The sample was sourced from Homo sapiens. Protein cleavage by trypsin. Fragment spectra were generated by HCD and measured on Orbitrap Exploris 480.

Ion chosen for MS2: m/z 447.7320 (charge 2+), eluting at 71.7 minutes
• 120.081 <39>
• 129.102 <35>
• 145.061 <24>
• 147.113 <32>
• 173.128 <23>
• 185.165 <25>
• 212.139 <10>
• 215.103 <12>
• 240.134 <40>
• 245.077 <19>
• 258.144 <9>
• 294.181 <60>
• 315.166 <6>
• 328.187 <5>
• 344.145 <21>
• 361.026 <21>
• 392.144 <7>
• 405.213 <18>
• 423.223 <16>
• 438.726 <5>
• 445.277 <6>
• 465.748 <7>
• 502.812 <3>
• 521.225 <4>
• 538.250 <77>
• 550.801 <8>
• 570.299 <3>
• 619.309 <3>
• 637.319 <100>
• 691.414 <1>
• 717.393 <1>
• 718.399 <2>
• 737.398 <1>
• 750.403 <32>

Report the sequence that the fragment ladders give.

For the precursor at m/z 447.7320 in charge state 2+, the neutral mass is 893.449 Da.

y ladder, starting at 19.018 for water plus a proton, read from the C-terminus:
y1 147.113: +128.095 = K
y2 294.181: +147.068 = F
y3 423.223: +129.042 = E
y4 538.250: +115.027 = D
y5 637.319: +99.069 = V
y6 750.403: +113.084 = L/I
Last y ion to whole peptide (MH+): 144.05 = a gap that fits G + S (order open)

We read the b series from the N-terminus, starting from a proton (1.007):
b2 145.061: +144.054 = a gap that fits G + S (order open)
b3 258.144: +113.083 = L/I

What the steps support is <gap 144.054>LVDEFK; they leave the rest open. Read L as L or I.

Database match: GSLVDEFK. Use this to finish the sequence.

144.054 Da is GS, whose residues add up to 144.053.
Whole peptide: calculated 893.449 Da, measured 893.449.

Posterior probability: 99%
What each peak is: imm F at 120.081, y1-18 at 129.102, b2 at 145.061, y1 at 147.113, int(VD) at 215.103, b3-18 at 240.134, int(DE) at 245.077, b3 at 258.144, y2 at 294.181, int(LVD) at 328.187, int(VDE) at 344.145, int(DEF) at 392.144, y3-18 at 405.213, y3 at 423.223, p-18(2+) at 438.726, y4-17 at 521.225, y4 at 538.250, y5-18 at 619.309, y5 at 637.319, y6 at 750.403